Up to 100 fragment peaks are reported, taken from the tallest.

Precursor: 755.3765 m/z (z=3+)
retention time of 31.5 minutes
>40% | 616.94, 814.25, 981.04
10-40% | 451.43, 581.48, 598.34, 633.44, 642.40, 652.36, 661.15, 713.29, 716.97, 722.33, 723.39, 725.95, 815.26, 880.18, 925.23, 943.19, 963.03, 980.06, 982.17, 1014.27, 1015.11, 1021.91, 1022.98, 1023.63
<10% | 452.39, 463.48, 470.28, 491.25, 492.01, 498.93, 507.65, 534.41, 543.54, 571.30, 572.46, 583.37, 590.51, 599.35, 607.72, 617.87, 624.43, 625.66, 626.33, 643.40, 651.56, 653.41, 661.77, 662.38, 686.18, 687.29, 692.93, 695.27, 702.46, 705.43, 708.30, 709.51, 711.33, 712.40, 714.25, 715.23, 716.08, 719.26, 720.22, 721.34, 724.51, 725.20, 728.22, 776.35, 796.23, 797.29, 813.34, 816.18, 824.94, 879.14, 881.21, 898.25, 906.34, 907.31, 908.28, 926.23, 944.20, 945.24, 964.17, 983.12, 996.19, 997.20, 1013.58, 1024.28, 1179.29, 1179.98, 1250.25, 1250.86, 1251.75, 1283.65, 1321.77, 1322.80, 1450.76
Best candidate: [iTRAQ8plex]-M[Oxidation]AEVETPTAAETDM[Oxidation]K[iTRAQ8plex] (firm, 99%)
Mods: an iTRAQ 8-plex tag on the N-terminus, oxidation on M1, oxidation on M14 and an iTRAQ 8-plex tag on K15 | Chemical formula: C80[13C]14H158N22[15N]2O35S2 | Monoisotopic mass: 2263.1173 Da | Mass error: -4.3 ppm | Cleavages seen: 8 of 14 | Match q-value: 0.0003 | Protein: Transmembrane protein 222 (Tmem222, A0A8I6AIW6) | Stretches of unproven order: M1-E5, P7-T8, M14-K15
Ion assignments: 598.34 (y2) | 599.35 (y2 13C) | 616.94 (b9-H2O++) | 642.40 (y9++) | 652.36 (b3 or b10-H2O++) | 661.15 (b10++) | 713.29 (y3) | 714.25 (y3 13C) | 716.97 (b11-H2O++) | 725.95 (b11++) | 776.35 (b12++) | 796.23 (y4-H2O) | 814.25 (y4) | 815.26 (y4 13C) | 880.18 (b5) | 881.21 (b5 13C) | 907.31 (b14++ or y14++) | 925.23 (y5-H2O) | 926.23 (y5-H2O 13C) | 943.19 (y5) | 944.20 (y5 13C) | 981.04 (b6) | 982.17 (b6 13C) | 1014.27 (y6) | 1015.11 (y6 13C) | 1179.29 (b8)

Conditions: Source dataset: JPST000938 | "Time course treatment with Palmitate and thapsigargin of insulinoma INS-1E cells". Sample origin: Rattus rattus. Proteins were cut into peptides with trypsin. Fragmentation: CID; instrument: LTQ Orbitrap Velos. Fragment m/z values are accurate only to about 0.5.